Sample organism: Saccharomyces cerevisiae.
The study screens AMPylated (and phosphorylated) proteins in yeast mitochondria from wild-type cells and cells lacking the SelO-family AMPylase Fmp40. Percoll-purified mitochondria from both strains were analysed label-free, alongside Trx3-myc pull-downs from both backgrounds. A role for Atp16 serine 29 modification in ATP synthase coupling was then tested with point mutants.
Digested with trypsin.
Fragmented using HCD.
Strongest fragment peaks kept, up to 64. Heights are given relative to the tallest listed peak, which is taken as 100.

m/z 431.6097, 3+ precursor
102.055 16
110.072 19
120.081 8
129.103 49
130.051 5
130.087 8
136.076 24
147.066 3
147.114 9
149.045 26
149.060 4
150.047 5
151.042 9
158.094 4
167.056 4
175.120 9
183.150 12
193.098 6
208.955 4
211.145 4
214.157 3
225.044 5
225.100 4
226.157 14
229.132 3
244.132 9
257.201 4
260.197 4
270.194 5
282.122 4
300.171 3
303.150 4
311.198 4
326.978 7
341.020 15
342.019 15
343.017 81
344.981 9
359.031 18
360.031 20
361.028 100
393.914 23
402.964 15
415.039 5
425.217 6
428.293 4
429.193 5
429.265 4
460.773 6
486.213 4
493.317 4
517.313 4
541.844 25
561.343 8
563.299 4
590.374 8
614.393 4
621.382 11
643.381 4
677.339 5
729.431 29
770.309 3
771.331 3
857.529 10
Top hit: LPPKKPAGPFIK
Est. probability: 99%
Other possibilities: none
Formula: C64H105N15O13 | Theoretical neutral mass: 1291.8016 Da | Intensity explained: 28% | Bonds covered: 8 of 11 | Protein match: ARS-binding factor 2, mitochondrial (ABF2, Q02486) | Organism: Saccharomyces cerevisiae | Residues the ladder does not order: P6-A7, G8-F10
Annotation:
- 120.081: immonium F
- 129.103: y1-H2O
- 130.087: y1-NH3
- 147.114: y1
- 183.150: a2
- 211.145: b2
- 260.197: y2
- 393.914: y11+++
- 429.265: y8++
- 493.317: y9++
- 517.313: b10++
- 541.844: y10++
- 561.343: y5
- 590.374: y11++
- 729.431: y7
- 857.529: y8